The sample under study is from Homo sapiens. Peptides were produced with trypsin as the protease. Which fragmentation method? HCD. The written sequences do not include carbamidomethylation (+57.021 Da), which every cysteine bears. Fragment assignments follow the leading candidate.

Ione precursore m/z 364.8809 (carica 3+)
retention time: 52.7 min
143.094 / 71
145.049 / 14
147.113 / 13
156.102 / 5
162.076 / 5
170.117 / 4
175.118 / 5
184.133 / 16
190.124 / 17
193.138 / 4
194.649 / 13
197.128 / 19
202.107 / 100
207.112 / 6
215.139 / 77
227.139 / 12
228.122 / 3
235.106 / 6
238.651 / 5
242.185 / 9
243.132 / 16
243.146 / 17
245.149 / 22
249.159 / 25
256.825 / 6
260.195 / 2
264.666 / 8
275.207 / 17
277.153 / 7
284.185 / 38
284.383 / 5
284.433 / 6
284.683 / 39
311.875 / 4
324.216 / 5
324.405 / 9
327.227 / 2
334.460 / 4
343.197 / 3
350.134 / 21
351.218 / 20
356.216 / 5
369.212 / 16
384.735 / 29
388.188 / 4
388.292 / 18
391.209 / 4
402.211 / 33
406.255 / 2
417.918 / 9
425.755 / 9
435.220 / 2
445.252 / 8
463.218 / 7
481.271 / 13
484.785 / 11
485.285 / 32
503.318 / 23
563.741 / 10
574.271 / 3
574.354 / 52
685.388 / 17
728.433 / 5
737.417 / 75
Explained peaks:
- y1 +K, 147.113
- y2 +K, 275.207
- y3 +L, 388.292
- y3++, 194.649
- y4 +D, 503.318
- y5 +A, 574.354
- y6 +Y, 737.417
- y6++, 369.212
- y7++ +I, 425.755
- b2 +LE, 243.132
- b3 +I, 356.216
- y8-H2O++, 481.271
- a2, 215.139
- internal YAD, 350.134
- internal IYAD, 463.218
First choice: LEIYADLKK (99%)
Monoisotopic mass: 1091.6227 Da | Precursor mass error: -1.6 ppm | Share of listed intensity explained: 35% | Bonds covered: 7 of 8 | Source protein: Protein strawberry notch homolog 1 (SBNO1, A3KN83) | Taxon: Homo sapiens | Stretches of unproven order: L1-E2